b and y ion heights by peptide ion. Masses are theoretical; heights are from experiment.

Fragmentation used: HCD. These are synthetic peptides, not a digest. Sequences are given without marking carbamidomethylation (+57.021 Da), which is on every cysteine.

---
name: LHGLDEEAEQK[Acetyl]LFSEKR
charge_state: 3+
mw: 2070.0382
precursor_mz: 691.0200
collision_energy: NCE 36
peak_mz: [175.119, 251.150, 303.214, 308.172, 333.682, 390.224, 397.688, 421.256, 432.257, 433.206, 475.277, 519.289, 536.283, 603.828, 639.346, 646.810, 665.325, 666.357, 703.867, 779.441, 794.368, 825.902, 865.405, 910.955, 949.547, 994.448, 1077.605, 1122.506, 1206.648, 1277.685, 1292.612, 1406.727]
h: [340, 589, 440, 190, 70, 50, 10, 40, 90, 10, 40, 440, 100, 20, 20, 30, 150, 999, 20, 909, 240, 40, 250, 110, 509, 140, 310, 150, 170, 130, 60, 60]
ion: ["y1+", "b2+", "y2+", "b3+", "y5++", "y6++", "b7++", "b4+", "y3+", "b8++", "y7++", "y4+", "b5+", "y9++", "y10++", "b11++", "b6+", "y5+", "y11++", "y6+", "b7+", "y13++", "b8+", "y15++", "y7+", "b9+", "y8+", "b10+", "y9+", "y10+", "b11+", "y11+"]

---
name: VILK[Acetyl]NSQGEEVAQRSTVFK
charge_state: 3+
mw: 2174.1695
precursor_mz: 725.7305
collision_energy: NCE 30
peak_mz: [147.113, 197.128, 213.160, 294.181, 326.244, 393.250, 675.854, 737.430, 739.884, 783.400, 840.421, 841.447, 865.489, 925.474, 936.526, 982.016, 1038.558, 1350.701]
h: [120, 20, 460, 110, 70, 40, 120, 30, 110, 360, 979, 40, 30, 769, 40, 999, 40, 90]
ion: ["y1+", "y3++", "b2+", "y2+", "b3+", "y3+", "y12++", "y6+", "y13++", "y14++", "y15++", "b15++", "y7+", "y16++", "y8+", "y17++", "y18++", "y12+"]

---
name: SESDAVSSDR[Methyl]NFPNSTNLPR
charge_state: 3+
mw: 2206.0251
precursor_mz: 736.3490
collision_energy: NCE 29
peak_mz: [217.082, 272.172, 304.114, 419.141, 449.741, 490.178, 499.299, 523.275, 589.246, 665.355, 687.378, 722.868, 766.384, 809.900, 859.434, 894.953, 898.474, 952.466, 995.982, 1309.566]
h: [330, 20, 50, 60, 90, 80, 20, 20, 20, 120, 20, 60, 220, 999, 599, 250, 210, 220, 959, 50]
ion: ["b2+", "y2+", "b3+", "b4+", "y8++", "b5+", "y4+", "y9++", "b6+", "y11++", "y6+", "y12++", "y13++", "y14++", "y15++", "y16++", "y8+", "y17++", "y18++", "b12+"]

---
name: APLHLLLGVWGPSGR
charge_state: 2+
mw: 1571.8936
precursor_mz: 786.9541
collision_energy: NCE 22
peak_mz: [169.097, 175.119, 416.225, 419.240, 473.247, 532.324, 645.408, 646.367, 659.326, 702.909, 751.436, 815.416, 914.582, 928.500, 1041.584, 1100.661, 1154.668, 1157.683, 1291.727]
h: [40, 80, 230, 370, 430, 490, 509, 609, 609, 280, 260, 999, 420, 589, 659, 280, 529, 170, 50]
ion: ["b2+", "y1+", "y4+", "b4+", "y5+", "b5+", "b6+", "y12++", "y6+", "y13++", "y14++", "y8+", "b9+", "y9+", "y10+", "b10+", "y11+", "b11+", "y12+"]

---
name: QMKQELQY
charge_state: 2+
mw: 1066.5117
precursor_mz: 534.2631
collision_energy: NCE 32
peak_mz: [182.081, 260.106, 310.140, 323.155, 379.697, 388.201, 423.224, 443.726, 516.260, 645.302, 758.387, 808.420, 886.445, 939.460]
h: [999, 80, 210, 40, 140, 140, 20, 70, 100, 340, 380, 180, 80, 70]
ion: ["y1+", "b2+", "y2+", "b5++", "b6++", "b3+", "y3+", "b7++", "b4+", "b5+", "b6+", "y6+", "b7+", "y7+"]

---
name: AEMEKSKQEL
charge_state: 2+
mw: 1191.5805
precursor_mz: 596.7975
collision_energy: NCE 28
peak_mz: [132.102, 201.087, 261.145, 332.127, 366.716, 389.203, 461.170, 466.729, 496.758, 531.250, 561.279, 589.265, 604.330, 676.297, 732.425, 804.392, 861.468, 932.451, 992.508]
h: [100, 949, 90, 200, 30, 100, 210, 130, 999, 679, 300, 90, 360, 100, 450, 270, 529, 270, 669]
ion: ["y1+", "b2+", "y2+", "b3+", "y6++", "y3+", "b4+", "b8++", "y8++", "b9++", "y9++", "b5+", "y5+", "b6+", "y6+", "b7+", "y7+", "b8+", "y8+"]

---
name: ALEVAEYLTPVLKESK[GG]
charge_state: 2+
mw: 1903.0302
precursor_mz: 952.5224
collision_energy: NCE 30
peak_mz: [185.128, 261.156, 314.171, 348.188, 413.239, 477.230, 484.277, 605.325, 613.319, 718.409, 746.406, 776.383, 817.478, 860.462, 889.467, 914.531, 990.514, 1015.578, 1128.662, 1291.726, 1420.768, 1491.805, 1556.857, 1590.874, 1643.889]
h: [260, 90, 470, 120, 180, 80, 160, 320, 200, 220, 10, 160, 40, 20, 70, 999, 70, 599, 280, 250, 140, 180, 20, 30, 20]
ion: ["b2+", "y1+", "b3+", "y2+", "b4+", "y3+", "b5+", "y4+", "b6+", "y5+", "y12++", "b7+", "y6+", "y14++", "b8+", "y7+", "b9+", "y8+", "y9+", "y10+", "y11+", "y12+", "b14+", "y13+", "b15+"]

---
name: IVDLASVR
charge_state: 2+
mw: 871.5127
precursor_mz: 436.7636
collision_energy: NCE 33
peak_mz: [175.119, 213.160, 274.187, 328.187, 361.219, 432.257, 545.341, 660.367, 759.436]
h: [160, 100, 10, 90, 60, 170, 310, 999, 260]
ion: ["y1+", "b2+", "y2+", "b3+", "y3+", "y4+", "y5+", "y6+", "y7+"]

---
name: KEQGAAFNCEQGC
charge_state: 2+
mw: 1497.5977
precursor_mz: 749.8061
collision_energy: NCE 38
peak_mz: [179.048, 236.070, 258.145, 364.129, 386.203, 423.709, 443.225, 503.724, 514.262, 585.299, 732.367, 846.410, 1006.441, 1135.484]
h: [999, 589, 80, 50, 80, 10, 30, 20, 100, 180, 90, 60, 20, 20]
ion: ["y1+", "y2+", "b2+", "y3+", "b3+", "b8++", "b4+", "b9++", "b5+", "b6+", "b7+", "b8+", "b9+", "b10+"]

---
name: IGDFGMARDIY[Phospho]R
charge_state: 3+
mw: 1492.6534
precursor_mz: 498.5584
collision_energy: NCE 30
peak_mz: [171.113, 175.119, 286.140, 437.203, 502.723, 531.233, 604.768, 646.260, 662.281, 690.792]
h: [40, 20, 30, 20, 10, 140, 360, 20, 230, 999]
ion: ["b2+", "y1+", "b3+", "y6++", "y7++", "y3+", "y9++", "y4+", "y10++", "y11++"]

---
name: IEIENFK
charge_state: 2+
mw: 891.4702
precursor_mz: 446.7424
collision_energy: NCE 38
peak_mz: [147.113, 243.134, 294.181, 356.218, 408.224, 537.267, 650.351, 779.393]
h: [539, 999, 819, 20, 689, 470, 460, 280]
ion: ["y1+", "b2+", "y2+", "b3+", "y3+", "y4+", "y5+", "y6+"]

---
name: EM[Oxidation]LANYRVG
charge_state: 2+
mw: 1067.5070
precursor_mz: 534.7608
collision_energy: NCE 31
peak_mz: [175.108, 277.085, 331.209, 390.169, 396.722, 447.711, 461.206, 470.239, 494.272, 608.315, 679.352, 792.436, 939.472]
h: [40, 320, 160, 100, 50, 10, 20, 40, 370, 859, 999, 989, 20]
ion: ["y2+", "b2+", "y3+", "b3+", "y7++", "b7++", "b4+", "y8++", "y4+", "y5+", "y6+", "y7+", "y8+"]